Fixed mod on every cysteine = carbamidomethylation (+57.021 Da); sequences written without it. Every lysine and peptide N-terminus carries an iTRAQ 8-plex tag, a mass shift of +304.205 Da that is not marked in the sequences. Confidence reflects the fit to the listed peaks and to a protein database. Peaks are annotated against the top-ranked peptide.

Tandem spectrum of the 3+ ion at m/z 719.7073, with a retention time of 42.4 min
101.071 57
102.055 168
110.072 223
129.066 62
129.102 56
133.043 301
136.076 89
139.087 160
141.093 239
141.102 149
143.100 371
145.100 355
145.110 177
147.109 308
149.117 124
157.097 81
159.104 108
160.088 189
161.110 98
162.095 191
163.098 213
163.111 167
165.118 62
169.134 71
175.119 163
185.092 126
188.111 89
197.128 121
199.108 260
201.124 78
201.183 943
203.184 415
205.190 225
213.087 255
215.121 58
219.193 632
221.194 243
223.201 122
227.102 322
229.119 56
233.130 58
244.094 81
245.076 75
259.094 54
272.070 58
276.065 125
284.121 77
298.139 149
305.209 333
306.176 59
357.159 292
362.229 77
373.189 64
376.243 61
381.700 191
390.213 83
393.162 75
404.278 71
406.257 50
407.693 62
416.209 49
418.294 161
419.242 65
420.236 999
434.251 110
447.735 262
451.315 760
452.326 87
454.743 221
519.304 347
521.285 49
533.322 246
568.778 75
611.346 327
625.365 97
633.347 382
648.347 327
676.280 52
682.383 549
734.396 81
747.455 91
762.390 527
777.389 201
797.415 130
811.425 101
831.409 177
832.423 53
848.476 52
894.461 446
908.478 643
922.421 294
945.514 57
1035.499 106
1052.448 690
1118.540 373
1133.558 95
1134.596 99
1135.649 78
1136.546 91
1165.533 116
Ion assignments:
- b1, 420.24
- y1, 451.32
- y5, 908.48
- y3, 682.38
- b4, 762.39
- b3, 633.35
- b7-H2O, 1118.54
- b2, 519.30
- whole tag, 305.21
- y2, 611.35
- immonium C(cam), 133.04
- b5, 922.42
- y5^2+, 454.74
- immonium E, 102.06
- int(PEA), 298.14
- b6, 1035.50
- y4, 811.43
- b7, 1136.55
- a4, 734.40
- y2^2+, 306.18
Proposed sequence: DVNECLTIPEACK
Reliability: secure
Could also be: none
Calculated monoisotopic mass: 2156.1067 Da; Precursor error: -3.1 ppm; Matched intensity: 34%; Bonds covered: 12 of 12
Probable co-eluting peptide: DIDECDIVPDACK (3+), giving b2 533.32, b3 648.35, b4 777.39, y5 894.46, b6 1052.45, b7 1165.53

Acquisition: Sample from Homo sapiens. Recorded for this sample: material: uterosacral ligament connective tissue. Digested with trypsin. The data come from Q Exactive.